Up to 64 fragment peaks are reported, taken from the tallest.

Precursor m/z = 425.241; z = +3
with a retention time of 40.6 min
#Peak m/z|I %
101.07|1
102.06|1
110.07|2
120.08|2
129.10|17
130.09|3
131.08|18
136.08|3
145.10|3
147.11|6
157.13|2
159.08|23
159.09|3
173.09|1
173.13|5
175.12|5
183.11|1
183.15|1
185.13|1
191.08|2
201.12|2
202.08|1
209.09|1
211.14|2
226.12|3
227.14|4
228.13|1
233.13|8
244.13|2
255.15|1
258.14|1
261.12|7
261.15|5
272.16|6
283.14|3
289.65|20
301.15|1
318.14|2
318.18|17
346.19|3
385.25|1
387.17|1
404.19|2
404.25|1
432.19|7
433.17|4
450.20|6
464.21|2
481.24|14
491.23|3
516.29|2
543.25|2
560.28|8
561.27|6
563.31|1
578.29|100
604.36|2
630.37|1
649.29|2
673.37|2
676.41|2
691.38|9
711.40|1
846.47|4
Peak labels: y1 +K (147.11), y3 +KE (404.25), y5 +SI (604.36), y7 +NQ (846.47), b2 +IN (228.13), y1-H2O (129.10), y1-NH3 (130.09), y2-H2O (258.14), imm Q (101.07), imm E (102.06)
First choice: INSLNQSIKEK
Confidence: 0.90
Runners-up: nothing close
Modified residues: none | Bond coverage: 5 of 10 | Protein's organism: Mus musculus | Neutral mass: 1272.701 Da | Order not shown by the fragments: I1-N2, S3-L4, N5-Q6, S7-I8, K9-E10

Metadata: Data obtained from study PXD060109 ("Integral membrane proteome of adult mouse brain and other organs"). The sample was taken from Mus musculus. Sample conditions: genotype: wild type; material: kidney; extract: integral membrane fraction (carbonate-extracted); time: adult. The digest was prepared with trypsin.